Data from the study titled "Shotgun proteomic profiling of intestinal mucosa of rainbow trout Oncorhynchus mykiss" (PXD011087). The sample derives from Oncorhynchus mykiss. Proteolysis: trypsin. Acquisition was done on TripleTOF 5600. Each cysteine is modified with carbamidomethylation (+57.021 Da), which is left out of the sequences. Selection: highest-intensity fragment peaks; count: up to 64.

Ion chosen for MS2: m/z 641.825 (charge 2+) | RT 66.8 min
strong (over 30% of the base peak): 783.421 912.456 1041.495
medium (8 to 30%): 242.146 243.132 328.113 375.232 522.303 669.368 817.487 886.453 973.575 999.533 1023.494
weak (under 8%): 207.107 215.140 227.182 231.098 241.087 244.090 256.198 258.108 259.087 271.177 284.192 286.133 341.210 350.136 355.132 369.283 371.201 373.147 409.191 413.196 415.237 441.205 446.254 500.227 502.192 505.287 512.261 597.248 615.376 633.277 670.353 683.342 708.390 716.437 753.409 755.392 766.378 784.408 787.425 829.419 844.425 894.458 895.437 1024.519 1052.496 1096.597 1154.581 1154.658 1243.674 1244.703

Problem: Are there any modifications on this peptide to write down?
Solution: No, none to report.

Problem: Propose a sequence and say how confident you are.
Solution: GAIEENFFSLR
Confidence: 99%

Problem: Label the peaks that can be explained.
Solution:
1041.495	y8+
912.456	y7+
783.421	y6+
522.303	y4+
669.368	y5+
375.232	y3+
1023.494	y8-H2O+
243.132	internal-IE
242.146	b3+
215.140	internal-IE-CO
1154.581	y9+
766.378	y6-NH3+
895.437	y7-NH3+
244.090	internal-EN
500.227	b5+
271.177	y2-NH3+
597.248	b6-NH3+
894.458	y7-H2O+

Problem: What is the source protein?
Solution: Spectrin, beta, non-erythrocytic 5 (A0A8C7TQQ7), residues 330 to 340; it is shared, with other genes numbering 1.

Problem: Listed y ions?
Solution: y3, y4, y5, y6, y7, y8 and y9.

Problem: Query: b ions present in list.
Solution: b3 and b5.

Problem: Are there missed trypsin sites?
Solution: Count: 0.